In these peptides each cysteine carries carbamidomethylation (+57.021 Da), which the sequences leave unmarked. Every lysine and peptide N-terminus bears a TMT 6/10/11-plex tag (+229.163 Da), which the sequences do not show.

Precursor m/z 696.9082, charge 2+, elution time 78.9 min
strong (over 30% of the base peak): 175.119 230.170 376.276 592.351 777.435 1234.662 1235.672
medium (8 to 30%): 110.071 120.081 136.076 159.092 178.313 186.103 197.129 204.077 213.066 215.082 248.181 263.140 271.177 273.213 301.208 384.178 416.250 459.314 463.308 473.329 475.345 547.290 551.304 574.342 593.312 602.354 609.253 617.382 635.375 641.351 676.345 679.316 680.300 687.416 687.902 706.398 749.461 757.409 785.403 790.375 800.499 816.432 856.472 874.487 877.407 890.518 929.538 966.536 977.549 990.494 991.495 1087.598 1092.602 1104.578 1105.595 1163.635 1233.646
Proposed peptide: AYEIALSQIR
Confidence: 0.99
PTMs: only the fixed ones
Molecular formula: C60[13C]4H106N15[15N]O18
Calculated mass: 1391.7976 Da
Intensity explained: 32%
Residues the ladder does not order: Q8-I9
Explained peaks: 136.076 [immonium Y], 175.119 [y1], 230.170 [tag ion], 271.177 [y2-17], 273.213 [a1], 301.208 [b1], 593.312 [b3], 687.416 [y6], 687.902 [precursor-18^2], 706.398 [b4], 777.435 [b5], 800.499 [y7], 890.518 [b6], 929.538 [y8], 977.549 [b7], 1087.598 [b8-18], 1092.602 [y9]

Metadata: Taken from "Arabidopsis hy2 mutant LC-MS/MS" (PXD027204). organism=Arabidopsis thaliana. Sample details: strain: Col-4; material: seedlings; genotype: wild type; medium: half-strength Murashige and Skoog, 1% sucrose, agar; fraction: 5. The sample was digested using trypsin. Spectra were acquired by HCD fragmentation; the instrument was Orbitrap Fusion Lumos.